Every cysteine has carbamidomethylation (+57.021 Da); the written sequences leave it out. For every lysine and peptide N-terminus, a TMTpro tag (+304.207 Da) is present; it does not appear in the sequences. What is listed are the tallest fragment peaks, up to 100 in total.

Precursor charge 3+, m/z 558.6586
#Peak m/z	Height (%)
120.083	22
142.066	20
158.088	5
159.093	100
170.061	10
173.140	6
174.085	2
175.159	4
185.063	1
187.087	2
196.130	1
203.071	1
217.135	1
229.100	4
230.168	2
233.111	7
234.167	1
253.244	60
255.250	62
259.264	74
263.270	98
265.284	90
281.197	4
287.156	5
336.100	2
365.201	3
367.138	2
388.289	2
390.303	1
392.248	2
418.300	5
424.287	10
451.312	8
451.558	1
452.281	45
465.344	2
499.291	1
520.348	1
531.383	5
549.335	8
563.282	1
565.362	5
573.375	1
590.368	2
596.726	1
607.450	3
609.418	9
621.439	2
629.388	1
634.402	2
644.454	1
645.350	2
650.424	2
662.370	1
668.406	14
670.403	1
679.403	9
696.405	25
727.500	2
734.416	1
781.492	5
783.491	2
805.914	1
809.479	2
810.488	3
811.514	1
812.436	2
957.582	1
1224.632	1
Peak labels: 159.093 Imm-W; 452.281 b(1)+; 696.405 b(3)+; 120.083 Imm-F; 668.406 a(3)+; 424.287 a(1)+; 679.403 y(3)+; 451.312 y(1)+; 549.335 b(2)+; 781.492 a(4)+; 565.362 y(2)+; 809.479 b(4)+; 662.370 y(3)-NH3+
Match: FPFLWNNK [99%]
Elemental formula: C70[13C]14H122N14[15N]4O17
Calculated mass: 1672.9586 Da
Intensity explained: 32%
Cleavages seen: 7 of 7
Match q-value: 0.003
Precursor neutral mass: 1672.954 Da
Order not shown by the fragments: none

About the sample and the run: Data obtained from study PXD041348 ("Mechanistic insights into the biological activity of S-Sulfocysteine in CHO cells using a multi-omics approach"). This one is from Cricetulus griseus. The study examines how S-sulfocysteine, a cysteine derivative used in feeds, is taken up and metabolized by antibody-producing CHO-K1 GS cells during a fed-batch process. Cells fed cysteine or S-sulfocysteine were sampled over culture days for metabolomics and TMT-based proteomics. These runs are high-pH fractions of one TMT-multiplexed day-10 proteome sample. Recorded for this sample: run type: fraction series; strain: CHO-K1 GS; material: cells; extract: tryptic peptides, high pH reversed-phase fraction; fraction: fraction 4. The peptides result from digestion with trypsin. Tandem mass spectra were obtained on timsTOF Pro.